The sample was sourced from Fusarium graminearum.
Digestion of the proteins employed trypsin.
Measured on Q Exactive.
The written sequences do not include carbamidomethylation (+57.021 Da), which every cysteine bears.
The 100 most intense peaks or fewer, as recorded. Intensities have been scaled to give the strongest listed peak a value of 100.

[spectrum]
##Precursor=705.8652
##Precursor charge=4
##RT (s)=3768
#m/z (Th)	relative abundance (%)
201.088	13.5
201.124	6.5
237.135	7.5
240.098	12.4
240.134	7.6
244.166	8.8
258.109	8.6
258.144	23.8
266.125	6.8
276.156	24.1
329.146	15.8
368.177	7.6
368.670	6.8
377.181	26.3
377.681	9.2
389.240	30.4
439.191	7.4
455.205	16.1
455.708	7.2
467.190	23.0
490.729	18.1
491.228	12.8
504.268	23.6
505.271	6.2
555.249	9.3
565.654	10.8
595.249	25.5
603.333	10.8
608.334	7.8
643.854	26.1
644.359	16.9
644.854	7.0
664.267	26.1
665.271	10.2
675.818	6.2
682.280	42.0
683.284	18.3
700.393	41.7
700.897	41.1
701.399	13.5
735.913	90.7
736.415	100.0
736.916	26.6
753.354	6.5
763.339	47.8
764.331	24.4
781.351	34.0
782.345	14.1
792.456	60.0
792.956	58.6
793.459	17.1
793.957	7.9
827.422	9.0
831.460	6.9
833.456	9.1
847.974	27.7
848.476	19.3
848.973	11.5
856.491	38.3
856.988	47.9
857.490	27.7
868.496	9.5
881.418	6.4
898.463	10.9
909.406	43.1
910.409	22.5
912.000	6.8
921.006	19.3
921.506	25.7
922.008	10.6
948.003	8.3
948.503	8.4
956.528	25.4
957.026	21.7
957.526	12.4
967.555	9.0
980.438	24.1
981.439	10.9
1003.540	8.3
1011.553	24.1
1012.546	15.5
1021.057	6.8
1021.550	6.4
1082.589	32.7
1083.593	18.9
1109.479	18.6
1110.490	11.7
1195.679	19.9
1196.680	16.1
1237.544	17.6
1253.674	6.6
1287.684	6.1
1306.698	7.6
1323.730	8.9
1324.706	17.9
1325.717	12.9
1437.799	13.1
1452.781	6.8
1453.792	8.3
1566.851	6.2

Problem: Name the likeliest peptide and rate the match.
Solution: DDVHQSVQAEQLALALRDEVVDLEK
Probability correct: 99%

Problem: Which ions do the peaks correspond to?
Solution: 276.156 y2, 389.240 y3, 504.268 y4, 603.333 y5, 608.334 y10^2+, 643.854 y11^2+, 700.393 y12^2+, 735.913 y13^2+, 792.456 y14^2+, 856.491 y15^2+, 921.006 y16^2+, 956.528 y17^2+, 467.190 b4, 595.249 b5, 682.280 b6, 781.351 b7, 909.406 b8, 455.205 b8^2+, 980.438 b9, 490.729 b9^2+, 1109.479 b10, 555.249 b10^2+, 1237.544 b11, 675.818 b12^2+, 258.144 y2-H2O, 1453.792 y13-NH3, 847.974 y15-NH3^2+, 912.000 y16-H2O^2+, 948.003 y17-NH3^2+, 1011.553 y18-H2O^2+, 664.267 b6-H2O, 763.339 b7-H2O, 764.331 b7-NH3, 439.191 a4, 753.354 a7, 881.418 a8, 201.088 internal AE, 237.135 internal VH, 240.098 internal EQ-H2O, 258.109 internal EQ, 266.125 internal HQ, 329.146 internal QAE, 455.708 b8^2+ isotope, 491.228 b9^2+ isotope, 505.271 y4 isotope, 644.359 y11^2+ isotope, 665.271 b6-H2O isotope, 683.284 b6 isotope, 700.897 y12^2+ isotope, 701.399 y12^2+ 2nd isotope, 736.415 y13^2+ isotope, 736.916 y13^2+ 2nd isotope, 792.956 y14^2+ isotope, 793.459 y14^2+ 2nd isotope, 793.957 y14^2+ 3rd isotope, 848.476 y15-NH3^2+ isotope, 848.973 y15-NH3^2+ 2nd isotope, 856.988 y15^2+ isotope, 857.490 y15^2+ 2nd isotope, 910.409 b8 isotope, 921.506 y16^2+ isotope, 922.008 y16^2+ 2nd isotope, 948.503 y17-NH3^2+ isotope, 957.026 y17^2+ isotope, 957.526 y17^2+ 2nd isotope, 981.439 b9 isotope, 1110.490 b10 isotope